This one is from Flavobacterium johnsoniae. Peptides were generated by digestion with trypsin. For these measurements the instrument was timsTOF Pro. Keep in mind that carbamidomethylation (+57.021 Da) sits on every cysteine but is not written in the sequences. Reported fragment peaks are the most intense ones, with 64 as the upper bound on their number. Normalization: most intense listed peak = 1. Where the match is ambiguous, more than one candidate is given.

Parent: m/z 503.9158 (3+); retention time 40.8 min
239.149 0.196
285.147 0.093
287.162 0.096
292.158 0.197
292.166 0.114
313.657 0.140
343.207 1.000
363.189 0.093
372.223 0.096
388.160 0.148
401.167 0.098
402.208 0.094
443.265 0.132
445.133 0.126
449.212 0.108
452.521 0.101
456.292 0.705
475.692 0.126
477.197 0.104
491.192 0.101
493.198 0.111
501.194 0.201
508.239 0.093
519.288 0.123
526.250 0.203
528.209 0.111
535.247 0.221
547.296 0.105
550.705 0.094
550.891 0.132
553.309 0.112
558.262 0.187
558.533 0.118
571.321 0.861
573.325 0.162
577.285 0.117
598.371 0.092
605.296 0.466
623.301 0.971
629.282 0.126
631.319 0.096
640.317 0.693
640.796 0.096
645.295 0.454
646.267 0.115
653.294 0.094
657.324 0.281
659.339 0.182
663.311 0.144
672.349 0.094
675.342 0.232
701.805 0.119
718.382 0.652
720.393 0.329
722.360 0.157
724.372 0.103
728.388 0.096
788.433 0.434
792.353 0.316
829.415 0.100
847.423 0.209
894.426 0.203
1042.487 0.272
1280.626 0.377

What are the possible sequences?
YKAGDQEFDLPAR - high

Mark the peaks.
{"292.166": "b2", "343.207": "y3", "388.160": "b7-NH3++", "402.208": "b4-H2O", "456.292": "y4", "535.247": "b5", "553.309": "y5-H2O", "571.321": "y5", "645.295": "b6-H2O", "663.311": "b6", "718.382": "y6", "792.353": "b7", "829.415": "y7-H2O", "847.423": "y7"}

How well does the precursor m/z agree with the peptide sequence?
Calculated m/z 503.9159 implies an error of -0.3 ppm.

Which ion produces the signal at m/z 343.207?
m/z 343.207 is identified as y3, representing the last 3 residues (PAR), charge 1+.

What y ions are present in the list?
y3, y4, y5, y6 and y7.